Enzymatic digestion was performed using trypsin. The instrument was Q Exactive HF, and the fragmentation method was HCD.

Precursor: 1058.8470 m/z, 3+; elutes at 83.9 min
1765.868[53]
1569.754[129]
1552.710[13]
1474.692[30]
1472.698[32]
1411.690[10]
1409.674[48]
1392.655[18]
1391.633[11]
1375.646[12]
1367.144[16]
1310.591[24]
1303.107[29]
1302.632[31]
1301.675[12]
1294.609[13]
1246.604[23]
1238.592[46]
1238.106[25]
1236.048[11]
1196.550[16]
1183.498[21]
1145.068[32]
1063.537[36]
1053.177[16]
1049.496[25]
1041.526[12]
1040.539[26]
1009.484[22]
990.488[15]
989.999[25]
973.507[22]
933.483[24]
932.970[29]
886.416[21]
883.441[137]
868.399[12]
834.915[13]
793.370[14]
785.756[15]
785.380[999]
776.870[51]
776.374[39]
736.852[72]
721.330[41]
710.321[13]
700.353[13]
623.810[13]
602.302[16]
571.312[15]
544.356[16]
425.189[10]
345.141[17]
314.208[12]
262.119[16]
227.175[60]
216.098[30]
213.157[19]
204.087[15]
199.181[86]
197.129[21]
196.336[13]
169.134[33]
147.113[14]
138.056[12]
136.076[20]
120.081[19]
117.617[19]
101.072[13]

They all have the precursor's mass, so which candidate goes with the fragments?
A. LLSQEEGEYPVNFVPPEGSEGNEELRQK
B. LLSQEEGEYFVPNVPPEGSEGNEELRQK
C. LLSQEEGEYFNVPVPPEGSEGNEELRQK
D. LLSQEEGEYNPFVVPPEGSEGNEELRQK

Best fit: C
Ion matches (b and y): 23 for A, 26 for B, 29 for C and 23 for D.

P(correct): 0.99
Marked peaks: 785.380: y14(2+) | 883.441: y16(2+) | 1569.754: y14 | 199.181: a2 | 736.852: y13(2+) | 227.175: b2 | 1765.868: y16 | 776.870: y14-NH3(2+) | 1409.674: b12 | 776.374: y14-H2O(2+) | 1063.537: y19(2+) | 169.134: internal VP-CO | 1472.698: y13 | 1145.068: y20(2+) | 1302.632: y23(2+) | 216.098: internal SQ | 1474.692: y26(2+) | 932.970: y17(2+) | 1238.106: y22(2+) | 989.999: y18(2+) | 1310.591: b11 | 1246.604: y11 | 973.507: y8 | 886.416: b8 | 197.129: internal VP | 136.076: immonium Y | 120.081: immonium F | 345.141: internal SQE | 1196.550: b10 | 1367.144: y24(2+) | 262.119: internal FN | 1053.177: p-NH3(3+) | 544.356: y4 | 571.312: b5 | 147.113: y1 | 623.810: y11(2+) | 700.353: b6 | 101.072: immonium Q | 834.915: y15(2+) | 1552.710: y14-NH3 | 314.208: b3 | 868.399: b8-H2O | 1375.646: y12